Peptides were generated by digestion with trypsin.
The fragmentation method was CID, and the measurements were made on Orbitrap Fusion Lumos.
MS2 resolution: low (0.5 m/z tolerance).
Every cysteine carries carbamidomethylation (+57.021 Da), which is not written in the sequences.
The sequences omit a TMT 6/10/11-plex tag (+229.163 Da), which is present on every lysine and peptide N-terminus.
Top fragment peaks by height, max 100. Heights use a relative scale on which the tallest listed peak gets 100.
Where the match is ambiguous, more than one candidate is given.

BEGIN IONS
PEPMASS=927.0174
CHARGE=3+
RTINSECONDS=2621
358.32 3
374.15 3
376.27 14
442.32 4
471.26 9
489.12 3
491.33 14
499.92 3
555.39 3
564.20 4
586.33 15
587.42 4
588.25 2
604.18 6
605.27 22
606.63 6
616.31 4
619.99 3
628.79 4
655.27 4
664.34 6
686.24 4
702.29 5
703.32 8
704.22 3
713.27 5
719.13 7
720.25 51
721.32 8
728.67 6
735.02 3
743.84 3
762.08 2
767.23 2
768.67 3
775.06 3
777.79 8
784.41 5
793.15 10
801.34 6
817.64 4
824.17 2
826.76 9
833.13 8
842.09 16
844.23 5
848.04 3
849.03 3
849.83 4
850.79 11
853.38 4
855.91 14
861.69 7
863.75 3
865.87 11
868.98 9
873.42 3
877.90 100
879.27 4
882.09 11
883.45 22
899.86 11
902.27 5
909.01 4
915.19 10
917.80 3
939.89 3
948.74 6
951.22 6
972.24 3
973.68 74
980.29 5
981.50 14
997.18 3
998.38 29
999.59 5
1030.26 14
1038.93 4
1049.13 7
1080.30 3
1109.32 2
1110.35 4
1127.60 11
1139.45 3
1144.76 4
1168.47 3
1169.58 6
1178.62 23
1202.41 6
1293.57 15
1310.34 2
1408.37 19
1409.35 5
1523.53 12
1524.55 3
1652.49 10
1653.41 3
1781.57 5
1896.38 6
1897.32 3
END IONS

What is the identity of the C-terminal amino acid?
Lysine, i.e. K.

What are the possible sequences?
  QIDS(ph)S(ph)EEDDDEEDYDNDK: near certain, 99%

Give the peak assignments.
376.27 y1; 471.26 b2; 491.33 y2; 586.33 b3; 605.27 y3; 655.27 b4-H3PO4; 686.24 y9++; 702.29 y4-H2O; 703.32 y4-NH3; 704.22 y4-NH3 isotope; 713.27 b10-H3PO4++; 720.25 y4; 721.32 y4 isotope; 743.84 y10++; 777.79 b11-H3PO4++; 801.34 y11++; 826.76 b11++; 865.87 y12++; 883.45 y5; 899.86 b13-H3PO4++; 902.27 b5-H2O; 981.50 b14-H3PO4++ or y6-NH3; 998.38 y6; 1030.26 b14++; 1038.93 b15-H3PO4++; 1080.30 b7-H3PO4; 1127.60 y7; 1178.62 b7; 1293.57 b8; 1408.37 b9; 1409.35 b9 isotope; 1523.53 b10; 1524.55 b10 isotope; 1652.49 b11; 1653.41 b11 isotope; 1781.57 b12

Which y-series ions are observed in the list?
y1, y2, y3, y4, y5, y6, y7, y9, y10, y11 and y12.

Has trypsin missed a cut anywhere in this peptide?
It has none.